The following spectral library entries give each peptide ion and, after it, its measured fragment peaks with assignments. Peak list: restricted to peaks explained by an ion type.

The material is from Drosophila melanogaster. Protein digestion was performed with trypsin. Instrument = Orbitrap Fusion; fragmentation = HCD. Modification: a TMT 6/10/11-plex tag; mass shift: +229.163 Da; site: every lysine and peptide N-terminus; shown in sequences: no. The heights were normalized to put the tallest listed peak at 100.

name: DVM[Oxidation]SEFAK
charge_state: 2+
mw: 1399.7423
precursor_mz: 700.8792
data:
  120.081: 2  # imm F
  230.170: 51  # whole tag
  317.202: 5  # a_1
  345.197: 21  # b_1
  376.275: 22  # y_1
  416.270: 27  # a_2
  444.265: 8  # b_2
  447.312: 7  # y_2
  527.301: 5  # b_3-CH4SO
  591.300: 2  # b_3
  594.381: 9  # y_3
  614.334: 3  # b_4-CH4SO
  668.879: 100  # p-CH4SO 2+
  691.876: 3  # p-H2O 2+
  723.423: 7  # y_4
  743.377: 9  # b_5-CH4SO
  807.375: 2  # b_5
  810.455: 9  # y_5
  890.445: 7  # b_6-CH4SO
  893.492: 10  # y_6-CH4SO
  961.482: 4  # b_7-CH4SO
  992.562: 7  # y_7-CH4SO
Probability correct: 99%